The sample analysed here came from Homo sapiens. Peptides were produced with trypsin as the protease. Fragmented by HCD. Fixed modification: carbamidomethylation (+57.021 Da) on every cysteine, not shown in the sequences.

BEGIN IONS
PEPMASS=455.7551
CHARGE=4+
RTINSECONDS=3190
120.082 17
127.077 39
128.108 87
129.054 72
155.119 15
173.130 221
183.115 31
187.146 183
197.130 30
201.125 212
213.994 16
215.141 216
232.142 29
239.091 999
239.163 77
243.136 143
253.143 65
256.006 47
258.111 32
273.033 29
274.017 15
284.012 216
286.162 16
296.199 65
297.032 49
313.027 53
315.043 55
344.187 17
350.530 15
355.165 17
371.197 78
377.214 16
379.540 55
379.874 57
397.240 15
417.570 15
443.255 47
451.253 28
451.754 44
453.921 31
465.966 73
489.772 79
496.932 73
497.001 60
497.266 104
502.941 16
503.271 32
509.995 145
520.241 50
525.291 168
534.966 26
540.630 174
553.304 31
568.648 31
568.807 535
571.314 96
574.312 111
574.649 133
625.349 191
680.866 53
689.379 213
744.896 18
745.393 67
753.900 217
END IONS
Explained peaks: 232.14 = y2 | 489.77 = y7++ | 525.29 = y8++ | 350.53 = y8+++ | 568.81 = y9++ | 379.54 = y9+++ | 625.35 = y10++ | 689.38 = y11++ | 753.90 = y12++ | 502.94 = y12+++ | 540.63 = y13+++ | 574.31 = y14+++ | 201.13 = b2 | 443.26 = b4 | 571.31 = b5 | 680.87 = y11-NH3++ | 744.90 = y12-H2O++ | 745.39 = y12-NH3++ | 183.12 = b2-H2O | 296.20 = b3-H2O | 553.30 = b5-H2O | 173.13 = a2 | 451.25 = parent-H2O++++ | 187.15 = TL-CO internal | 197.13 = TL-H2O internal | 215.14 = TL internal | 243.14 = LE internal | 258.11 = EQ internal | 344.19 = TLE internal | 371.20 = LEQ internal | 120.08 = immonium F | 379.87 = y9+++ M+1 | 574.65 = y14+++ M+1
Match: VTLEQISAFWKREGR (confidence 99%)
PTMs: none
Formula: C82H130N24O23
Monoisotopic mass: 1818.9741 Da
Precursor error: +9.5 ppm
Matched intensity: 58%
Bond coverage: 9 of 14
Taxon: Homo sapiens
Observed mass: 1818.991 Da